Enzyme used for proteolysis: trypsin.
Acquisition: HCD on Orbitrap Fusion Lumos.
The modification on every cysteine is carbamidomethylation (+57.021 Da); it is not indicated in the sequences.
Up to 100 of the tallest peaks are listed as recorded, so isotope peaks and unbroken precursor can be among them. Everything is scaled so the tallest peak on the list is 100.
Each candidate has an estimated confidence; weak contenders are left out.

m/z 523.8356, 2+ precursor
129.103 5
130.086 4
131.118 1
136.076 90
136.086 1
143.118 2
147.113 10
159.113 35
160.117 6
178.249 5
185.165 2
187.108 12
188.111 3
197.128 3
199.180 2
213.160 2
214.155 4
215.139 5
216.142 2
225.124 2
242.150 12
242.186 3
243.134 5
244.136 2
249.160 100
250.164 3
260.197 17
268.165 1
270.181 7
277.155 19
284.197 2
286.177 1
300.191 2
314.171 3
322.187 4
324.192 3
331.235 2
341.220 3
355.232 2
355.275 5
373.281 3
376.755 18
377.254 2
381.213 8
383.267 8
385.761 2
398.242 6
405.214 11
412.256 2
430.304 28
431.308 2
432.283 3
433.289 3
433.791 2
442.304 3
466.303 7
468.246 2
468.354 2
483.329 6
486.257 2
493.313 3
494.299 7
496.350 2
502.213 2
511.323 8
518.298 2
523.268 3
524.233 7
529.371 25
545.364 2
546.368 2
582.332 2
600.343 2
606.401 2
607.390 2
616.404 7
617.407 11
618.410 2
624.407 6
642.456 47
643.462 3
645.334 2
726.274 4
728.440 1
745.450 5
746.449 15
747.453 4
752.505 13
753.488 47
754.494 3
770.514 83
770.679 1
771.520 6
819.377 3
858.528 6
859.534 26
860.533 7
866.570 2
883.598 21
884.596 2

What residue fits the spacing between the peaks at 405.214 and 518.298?
That is a gap of 113.084, so it matches leucine or isoleucine (L/I) (residue mass 113.084).

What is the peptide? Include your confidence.
YLQLVGIIK
Chance of being right: 99%
Other contenders: none in contention

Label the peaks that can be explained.
147.11	y1
260.20	y2
373.28	y3
430.30	y4
529.37	y5
642.46	y6
770.51	y7
385.76	y7^2+
883.60	y8
442.30	y8^2+
277.16	b2
405.21	b3
518.30	b4
129.10	y1-18
130.09	y1-17
242.19	y2-18
753.49	y7-17
866.57	y8-17
600.34	b5-17
249.16	a2
185.17	internal LV-28
213.16	internal LV
214.16	internal LQ-28
242.15	internal LQ
270.18	internal LVG
284.20	internal GII
341.22	internal QLV
355.23	internal LQL
383.27	internal LVGI
398.24	internal QLVG
136.08	immonium Y
250.16	a2 iso1
431.31	y4 iso1
643.46	y6 iso1
754.49	y7-17 iso1
771.52	y7 iso1
884.60	y8 iso1
Further peaks fit a co-eluting peptide: SVLEALTAIK, 2+, precursor 522.82. Ions: b2 187.11, b3 300.19, y3 331.24, y4 432.28, y5 545.36, y6 616.40, y7 745.45, y8 858.53